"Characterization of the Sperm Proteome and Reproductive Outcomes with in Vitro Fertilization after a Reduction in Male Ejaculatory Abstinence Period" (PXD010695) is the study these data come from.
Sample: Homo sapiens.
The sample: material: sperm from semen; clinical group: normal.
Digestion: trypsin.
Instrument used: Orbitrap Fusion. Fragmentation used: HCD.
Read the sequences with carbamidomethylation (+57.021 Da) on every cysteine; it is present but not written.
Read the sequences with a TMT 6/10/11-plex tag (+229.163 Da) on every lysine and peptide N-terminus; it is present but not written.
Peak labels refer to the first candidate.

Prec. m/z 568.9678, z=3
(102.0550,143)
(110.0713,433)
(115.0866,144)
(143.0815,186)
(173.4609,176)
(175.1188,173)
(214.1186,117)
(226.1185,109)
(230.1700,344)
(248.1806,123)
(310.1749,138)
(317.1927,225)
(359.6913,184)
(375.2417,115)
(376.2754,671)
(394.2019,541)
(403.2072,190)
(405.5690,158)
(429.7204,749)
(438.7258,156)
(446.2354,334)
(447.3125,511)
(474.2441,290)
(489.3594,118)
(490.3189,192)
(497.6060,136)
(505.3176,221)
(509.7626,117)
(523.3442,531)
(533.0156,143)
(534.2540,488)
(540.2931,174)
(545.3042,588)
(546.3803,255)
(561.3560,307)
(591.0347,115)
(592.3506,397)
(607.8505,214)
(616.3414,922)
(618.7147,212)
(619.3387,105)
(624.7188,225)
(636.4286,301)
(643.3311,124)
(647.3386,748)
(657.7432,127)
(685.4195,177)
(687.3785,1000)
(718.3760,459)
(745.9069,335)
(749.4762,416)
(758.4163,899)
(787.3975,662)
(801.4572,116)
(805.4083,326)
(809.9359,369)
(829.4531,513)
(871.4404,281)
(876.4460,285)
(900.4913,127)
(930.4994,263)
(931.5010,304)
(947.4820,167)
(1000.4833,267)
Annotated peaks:
ion	m/z
y1 +R	175.1188
y3 +AA	317.1927
y4 +E	446.2354
y5 +V	545.3042
y6 +A	616.3414
y7 +A	687.3785
y8 +A	758.4163
y9 +A	829.4531
y10 +A	900.4913
b3 +CSG	534.2540
b4 +I	647.3386
b5 +A	718.3760
b6 +S	805.4083
b7 +A	876.4460
b8 +A	947.4820
b6-18	787.3975
AAA internal	214.1186
E immonium	102.0550
tag ion	230.1700
Plausible peptides:
  CSGIASAAAAAVEAAR (secure, 99%)
Mods: only the fixed ones; Elemental formula: C67[13C]4H122N21[15N]O24S; Calculated mass: 1703.8828 Da; Precursor mass error: -0.7 ppm; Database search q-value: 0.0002; Protein: Nicotinate-nucleotide pyrophosphorylase [carboxylating] (QPRT, Q15274); Position in protein: 111-126; Protein's organism: Homo sapiens; Neutral mass: 1703.882 Da; Order not shown by the fragments: C1-G3